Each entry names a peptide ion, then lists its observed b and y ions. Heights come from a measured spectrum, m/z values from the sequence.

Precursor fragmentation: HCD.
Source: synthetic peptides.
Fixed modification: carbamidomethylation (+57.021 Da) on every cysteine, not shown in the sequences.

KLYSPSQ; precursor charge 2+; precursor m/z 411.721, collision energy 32
147.0764/100 y1
234.1084/29 y2
242.1863/7 b2
331.1612/28 y3
405.2496/20 b3
418.1932/9 y4
492.2816/72 b4
589.3344/9 b5
676.3665/11 b6

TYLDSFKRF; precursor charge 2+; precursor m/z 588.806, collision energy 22
166.0863/11 y1
265.1183/67 b2
322.1874/15 y2
378.2024/16 b3
400.2085/8 y6^2
456.7505/81 y7^2
493.2293/12 b4
506.2665/25 b8^2
538.2822/27 y8^2
597.3508/11 y4
684.3828/32 y5
799.4097/62 y6
912.4938/100 y7
1011.5258/7 b8

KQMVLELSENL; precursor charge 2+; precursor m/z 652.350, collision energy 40
132.1019/69 y1
246.1448/72 y2
257.1608/29 b2
365.2018/4 b6^2
388.2013/33 b3
487.2697/60 b4
600.3538/63 b5
729.3964/100 b6
842.4804/39 b7
929.5125/12 b8
1058.5551/7 b9

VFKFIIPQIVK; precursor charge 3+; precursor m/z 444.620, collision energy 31
147.1128/13 y1
246.1812/6 y2
247.1441/5 b2
292.6920/34 y5^2
359.2653/14 y3
375.2391/7 b3
487.3239/8 y4
522.3075/19 b4
543.3577/3 y9^2
584.3766/100 y5
616.8919/1 y10^2
635.3915/36 b5
697.4607/4 y6
748.4756/3 b6
810.5447/2 y7
957.6132/4 y8

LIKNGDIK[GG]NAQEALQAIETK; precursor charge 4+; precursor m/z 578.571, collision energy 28
147.1128/7 y1
227.1754/15 b2
245.6472/3 y4^2
248.1605/23 y2
281.1658/3 y5^2
321.1845/4 b6^2
345.1951/11 y6^2
355.2704/2 b3
377.2031/23 y3
394.5594/3 b10^3
401.7371/15 y7^2
437.2456/5 b11^3
469.3133/4 b4
480.2598/13 b12^3
490.2871/35 y4
498.7955/5 b8^2
503.9388/10 b13^3
541.6335/2 b14^3
555.8170/3 b9^2
561.3243/98 y5
584.3197/3 b15^3
591.3355/10 b10^2
607.9988/3 b16^3
641.3617/22 b6
655.3647/18 b11^2
689.3828/100 y6
695.7027/2 y18^3
719.8860/38 b12^2
733.3973/5 y19^3
754.4457/16 b7
755.4046/86 b13^2
779.4152/5 y13^2
802.4669/47 y7
811.9467/25 b14^2
875.9760/6 b15^2
911.4945/5 b16^2
996.5837/5 b8
1002.5466/11 y9

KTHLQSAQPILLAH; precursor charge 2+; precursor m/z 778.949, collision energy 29
156.0768/100 y1
227.1139/54 y2
340.1979/24 y3
367.2088/8 b3
447.7432/7 b8^2
453.2820/14 y4
480.2929/11 b4
496.2696/13 b9^2
539.3062/4 y10^2
552.8116/25 b10^2
566.3661/1 y5
608.3515/8 b5
609.3537/30 b11^2
663.4188/21 y6
664.3777/26 y12^2
665.8957/12 b12^2
695.3835/4 b6
701.4142/9 b13^2
714.9016/13 y13^2
766.4206/8 b7
791.4774/2 y7
862.5145/4 y8
894.4792/30 b8
949.5466/11 y9
991.5320/1 b9
1077.6051/10 y10
1104.6160/11 b10
1190.6892/10 y11
1217.7001/15 b11
1327.7480/1 y12
1330.7842/19 b12
1401.8213/30 b13

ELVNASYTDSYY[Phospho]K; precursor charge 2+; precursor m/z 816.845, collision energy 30
147.1128/9 y1
243.1339/92 b2
390.1425/54 y2
527.2824/6 b5
553.2058/24 y3
640.2378/51 y4
755.2648/28 y5
856.3124/69 y6
1019.3758/44 y7
1106.4078/100 y8
1177.4449/50 y9
1291.4878/50 y10
1390.5563/11 y11

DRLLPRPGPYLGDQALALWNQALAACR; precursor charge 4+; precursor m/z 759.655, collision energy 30
175.1190/7 y1
335.1496/10 y2
406.1867/23 y3
477.2238/43 y4
526.9511/5 b14^3
545.2665/4 y9^2
550.6301/16 b15^3
583.3275/5 b10^2
588.3248/6 b16^3
590.3079/48 y5
612.0038/7 b17^3
639.8695/9 b11^2
661.3450/48 y6
668.3802/6 b12^2
711.7250/10 b19^3
725.8937/27 b13^2
749.7393/3 b20^3
789.4036/28 y7
789.9230/31 b14^2
792.4255/12 b21^3
793.4170/5 y14^2
816.1045/13 b22^3
825.4415/100 b15^2
881.9836/34 b16^2
903.4465/55 y8
917.5021/91 b17^2
974.0442/89 b18^2
1067.0839/14 b19^2
1089.5259/31 y9
1124.1053/5 b20^2
1202.6099/9 y10
1223.6531/2 b22^2
1273.6470/5 y11

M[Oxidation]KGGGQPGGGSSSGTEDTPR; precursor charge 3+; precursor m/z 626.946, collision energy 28
272.1717/12 y2
276.1376/6 b2
288.1339/4 b6^2
336.6603/4 b7^2
359.6719/4 y6^2
365.1711/10 b8^2
373.2194/14 y3
390.1806/2 b4
393.6818/9 b9^2
422.1925/15 b10^2
431.6987/3 y8^2
465.7085/14 b11^2
475.2147/7 y9^2
488.2463/16 y4
509.2245/5 b12^2
518.7307/3 y10^2
547.2415/2 y11^2
552.7405/3 b13^2
575.2606/83 b6
575.7522/2 y12^2
581.2513/2 b14^2
617.2889/22 y5
631.7751/3 b15^2
652.7893/100 y14^2
718.3366/18 y6
729.3348/9 b8
775.3581/58 y7
786.3563/7 b9
802.3508/1 y18^2
843.3777/10 b10
862.3901/52 y8
866.3983/3 y19^2
930.4098/6 b11
949.4221/33 y9
1017.4418/3 b12
1036.4541/13 y10
1093.4756/9 y11
1150.4971/13 y12
1207.5186/7 y13
1304.5713/2 y14

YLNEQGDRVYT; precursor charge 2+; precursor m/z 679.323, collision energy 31
120.0655/9 y1
277.1547/34 b2
283.1288/18 y2
391.1976/13 b3
488.7278/6 b8^2
520.2402/6 b4
538.2984/13 y4
597.7911/3 y10^2
653.3253/6 y5
710.3468/52 y6
838.4053/53 y7
967.4479/39 y8
976.4483/15 b8
1075.5167/10 b9
1081.4908/100 y9
1194.5750/9 y10

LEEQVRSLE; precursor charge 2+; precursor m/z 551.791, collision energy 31
148.0604/9 y1
243.1339/35 b2
500.2351/5 b4
504.2776/22 y4
603.3461/20 y5
731.4046/27 y6
755.4046/4 b6
842.4366/19 b7
860.4472/100 y7
955.5208/3 b8
989.4898/36 y8

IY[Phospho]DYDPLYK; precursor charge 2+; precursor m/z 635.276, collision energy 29
147.1128/18 y1
310.1761/34 y2
357.1210/37 b2
423.2602/4 y3
472.1479/28 b3
520.3130/100 y4
750.2382/43 b5
798.4033/11 y6
847.2910/6 b6
913.4302/47 y7
960.3751/9 b7
1123.4384/2 b8
1156.4598/54 y8